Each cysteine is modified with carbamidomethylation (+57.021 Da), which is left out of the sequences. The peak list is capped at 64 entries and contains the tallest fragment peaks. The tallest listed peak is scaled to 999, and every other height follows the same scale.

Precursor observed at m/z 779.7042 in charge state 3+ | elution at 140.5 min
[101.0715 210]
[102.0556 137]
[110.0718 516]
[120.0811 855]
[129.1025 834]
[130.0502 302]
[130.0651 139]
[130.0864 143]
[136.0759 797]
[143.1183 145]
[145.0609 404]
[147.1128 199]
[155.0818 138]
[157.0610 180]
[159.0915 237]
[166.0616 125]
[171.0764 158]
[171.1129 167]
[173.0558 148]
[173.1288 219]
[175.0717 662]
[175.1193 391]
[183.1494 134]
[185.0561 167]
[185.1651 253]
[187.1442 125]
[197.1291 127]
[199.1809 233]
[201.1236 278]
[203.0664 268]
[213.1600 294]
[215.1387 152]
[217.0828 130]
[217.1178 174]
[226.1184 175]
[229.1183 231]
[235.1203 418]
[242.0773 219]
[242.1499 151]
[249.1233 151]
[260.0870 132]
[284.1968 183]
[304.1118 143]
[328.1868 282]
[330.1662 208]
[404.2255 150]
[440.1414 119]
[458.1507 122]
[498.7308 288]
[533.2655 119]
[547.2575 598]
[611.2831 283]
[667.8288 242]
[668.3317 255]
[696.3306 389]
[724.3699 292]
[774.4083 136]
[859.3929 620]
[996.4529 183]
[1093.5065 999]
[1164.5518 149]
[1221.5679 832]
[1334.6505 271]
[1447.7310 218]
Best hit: DSDGSTDLVLIGAPHYYEQTR, probability 98%
Bonds covered: 12 of 20
Protein: Integrin alpha-X (ITGAX, P20702)
Residues: 468-488
Organism: Homo sapiens
Peak labels:
175.1193  y1 +R
404.2255  y3 +QT
533.2655  y4 +E
696.3306  y5 +Y
859.3929  y6 +Y
996.4529  y7 +H
498.7308  y7^2
1093.5065  y8 +P
547.2575  y8^2
1164.5518  y9 +A
1221.5679  y10 +G
611.2831  y10^2
1334.6505  y11 +I
667.8288  y11^2
1447.7310  y12 +L
724.3699  y12^2
203.0664  b2 +DS
185.0561  b2-H2O
175.0717  a2
143.1183  int IG-CO
145.0609  int GS
171.1129  int IG
173.0558  int DG
185.1651  int LV-CO
201.1236  int DL-CO
213.1600  int LV
217.0828  int TD
226.1184  int GAP
229.1183  int DL
235.1203  int PH
242.0773  int SDG-H2O
242.1499  int IGA
260.0870  int SDG
284.1968  int LIG
304.1118  int STD
328.1868  int DLV
330.1662  int TDL
101.0715  immonium Q
102.0556  immonium E
110.0718  immonium H
136.0759  immonium Y
668.3317  y11^2 13C

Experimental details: The sample analysed here came from Homo sapiens. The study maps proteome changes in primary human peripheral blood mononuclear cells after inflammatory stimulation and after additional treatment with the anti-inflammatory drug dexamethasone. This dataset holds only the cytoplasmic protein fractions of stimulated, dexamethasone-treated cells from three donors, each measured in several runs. Experimental condition: material: peripheral blood mononuclear cells; treatment: inflammatory stimulation plus dexamethasone; extract: cytoplasmic proteins. Fragmentation by HCD.